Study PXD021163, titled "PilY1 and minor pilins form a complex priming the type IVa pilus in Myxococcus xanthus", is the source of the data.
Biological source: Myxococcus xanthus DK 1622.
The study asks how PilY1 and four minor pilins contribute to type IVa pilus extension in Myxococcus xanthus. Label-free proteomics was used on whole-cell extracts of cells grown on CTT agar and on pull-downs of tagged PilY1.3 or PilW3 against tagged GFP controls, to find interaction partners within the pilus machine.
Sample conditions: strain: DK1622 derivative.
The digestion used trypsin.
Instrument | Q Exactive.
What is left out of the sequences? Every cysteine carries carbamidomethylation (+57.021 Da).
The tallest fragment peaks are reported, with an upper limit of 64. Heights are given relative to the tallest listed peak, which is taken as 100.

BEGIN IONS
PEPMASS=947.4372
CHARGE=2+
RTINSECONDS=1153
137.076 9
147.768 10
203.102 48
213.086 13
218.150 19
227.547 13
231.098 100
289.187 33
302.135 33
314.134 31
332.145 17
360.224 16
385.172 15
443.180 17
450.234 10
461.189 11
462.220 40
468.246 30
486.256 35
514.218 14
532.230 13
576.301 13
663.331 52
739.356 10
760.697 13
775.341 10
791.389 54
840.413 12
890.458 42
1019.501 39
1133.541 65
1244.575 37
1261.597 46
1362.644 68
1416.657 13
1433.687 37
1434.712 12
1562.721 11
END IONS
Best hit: TETEATQNEVQSSEAAAK - very high, 99%
Modified residues: none; Precursor mass error: -0.1 ppm; Share of listed intensity explained: 79%; Measured neutral mass: 1892.860 Da
Assignments: [(218.150, "y2"), (289.187, "y3"), (360.224, "y4"), (576.301, "y6"), (663.331, "y7"), (791.389, "y8"), (890.458, "y9"), (1019.501, "y10"), (1133.541, "y11"), (1261.597, "y12"), (1362.644, "y13"), (1433.687, "y14"), (1562.721, "y15"), (231.098, "b2"), (332.145, "b3"), (461.189, "b4"), (532.230, "b5"), (1244.575, "y12-NH3"), (1416.657, "y14-NH3"), (213.086, "b2-H2O"), (314.134, "b3-H2O"), (443.180, "b4-H2O"), (514.218, "b5-H2O"), (203.102, "a2"), (302.135, "int(TEA)")]